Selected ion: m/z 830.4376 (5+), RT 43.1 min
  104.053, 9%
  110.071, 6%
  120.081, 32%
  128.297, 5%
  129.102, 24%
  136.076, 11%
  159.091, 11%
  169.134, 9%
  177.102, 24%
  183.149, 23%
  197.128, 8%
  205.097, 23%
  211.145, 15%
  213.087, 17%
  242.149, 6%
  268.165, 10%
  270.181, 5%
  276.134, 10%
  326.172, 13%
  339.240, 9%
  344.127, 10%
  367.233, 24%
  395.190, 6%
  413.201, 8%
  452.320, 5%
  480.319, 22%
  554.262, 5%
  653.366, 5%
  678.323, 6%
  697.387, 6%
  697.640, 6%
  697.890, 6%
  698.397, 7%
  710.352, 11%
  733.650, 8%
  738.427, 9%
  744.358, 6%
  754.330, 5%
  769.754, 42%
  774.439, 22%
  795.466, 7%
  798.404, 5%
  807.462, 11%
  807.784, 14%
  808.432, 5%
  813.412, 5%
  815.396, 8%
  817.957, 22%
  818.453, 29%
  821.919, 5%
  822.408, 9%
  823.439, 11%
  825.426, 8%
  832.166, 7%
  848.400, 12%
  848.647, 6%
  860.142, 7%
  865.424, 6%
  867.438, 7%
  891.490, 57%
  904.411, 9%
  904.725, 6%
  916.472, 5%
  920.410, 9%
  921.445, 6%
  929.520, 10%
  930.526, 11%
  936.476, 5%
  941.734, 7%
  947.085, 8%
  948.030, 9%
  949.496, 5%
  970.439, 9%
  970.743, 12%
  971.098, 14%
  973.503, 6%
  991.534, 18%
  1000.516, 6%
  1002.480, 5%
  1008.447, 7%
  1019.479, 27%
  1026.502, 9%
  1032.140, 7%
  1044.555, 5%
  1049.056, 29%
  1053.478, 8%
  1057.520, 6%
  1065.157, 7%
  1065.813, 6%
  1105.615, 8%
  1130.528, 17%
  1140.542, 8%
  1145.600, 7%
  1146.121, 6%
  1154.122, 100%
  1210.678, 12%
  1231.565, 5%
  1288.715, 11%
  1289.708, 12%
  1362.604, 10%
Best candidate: GFATGDENKVPDMPIGVIPIDSIFSPVTRVKYSVQNTR - probable
Mods: none | Molecular formula: C185H295N49O57S | Theoretical neutral mass: 4147.1412 Da | Mass error: +2.5 ppm | Share of listed intensity explained: 61% | Bond coverage: 18 of 37 | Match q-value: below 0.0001 | Source protein: DNA-directed RNA polymerase subunit alpha (rpoA, B2UL53) | Residues: 164-201 | Precursor neutral mass: 4147.152 Da
Peak labels: imm M 104.05; imm F 120.08; imm Y 136.08; internal-VP-CO 169.13; a2 177.10; internal-PI-CO 183.15; internal-VP 197.13; b2 205.10; internal-PI 211.15; internal-PD 213.09; internal-PIG 268.17; internal-IGV 270.18; b3 276.13; internal-PID 326.17; internal-PDM 344.13; internal-PIGV 367.23; internal-PIDS 413.20; internal-PIGVI 480.32; internal-PDMPI 554.26; y20³⁺ 769.75; y13²⁺ 774.44; y21³⁺ 807.46; b16²⁺ 815.40; y14²⁺ 817.96; y14²⁺ M+1 818.45; y7 867.44; y15²⁺ 891.49; b9 920.41; b18²⁺ 921.45; y25³⁺ 929.52; y16²⁺ 948.03; y17²⁺ 991.53; b10 1019.48; y18²⁺ 1049.06; y19²⁺ 1105.62; y20-NH3²⁺ 1145.60; y20²⁺ 1154.12; y21²⁺ 1210.68; b12 1231.57; y23²⁺ 1288.72; b13 1362.60

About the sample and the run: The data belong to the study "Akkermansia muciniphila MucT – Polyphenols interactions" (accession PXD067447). The sample derives from Akkermansia muciniphila ATCC BAA-835. Experimental condition: strain: MucT (ATCC BAA-835); material: cells; medium: basal medium; treatment: vehicle control; time: 21 h. Protease: trypsin. Acquired on Orbitrap Exploris 480 with HCD.